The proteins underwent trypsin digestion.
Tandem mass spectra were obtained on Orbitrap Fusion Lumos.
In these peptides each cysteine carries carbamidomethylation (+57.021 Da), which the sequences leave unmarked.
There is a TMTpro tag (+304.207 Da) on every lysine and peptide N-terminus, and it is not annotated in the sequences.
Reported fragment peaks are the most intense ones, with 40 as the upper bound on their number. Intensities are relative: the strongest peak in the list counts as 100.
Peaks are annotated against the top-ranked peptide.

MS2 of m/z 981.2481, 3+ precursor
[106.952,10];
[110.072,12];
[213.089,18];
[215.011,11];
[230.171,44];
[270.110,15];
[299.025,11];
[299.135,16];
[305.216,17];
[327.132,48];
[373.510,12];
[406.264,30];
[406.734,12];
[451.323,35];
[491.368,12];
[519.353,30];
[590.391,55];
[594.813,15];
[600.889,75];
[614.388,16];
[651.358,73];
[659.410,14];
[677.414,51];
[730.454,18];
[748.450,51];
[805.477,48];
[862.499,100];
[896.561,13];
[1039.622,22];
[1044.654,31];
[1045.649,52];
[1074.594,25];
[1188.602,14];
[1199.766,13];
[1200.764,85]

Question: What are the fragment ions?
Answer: y1 at 451.32, y2 at 614.39, y5 at 1200.76, y5^2+ at 600.89, b1 at 406.26, b2 at 519.35, b3 at 590.39, b4 at 677.41, b5 at 748.45, b6 at 805.48, b7 at 862.50, b9 at 1074.59, b10 at 1188.60, b4-H2O at 659.41, b5-H2O at 730.45, int(PD) at 213.09, int(GPD) at 270.11, int(PDN) at 327.13, intact tag at 305.22

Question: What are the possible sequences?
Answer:
#1 TLASAGGPDNLVLLDPGKYK | 99%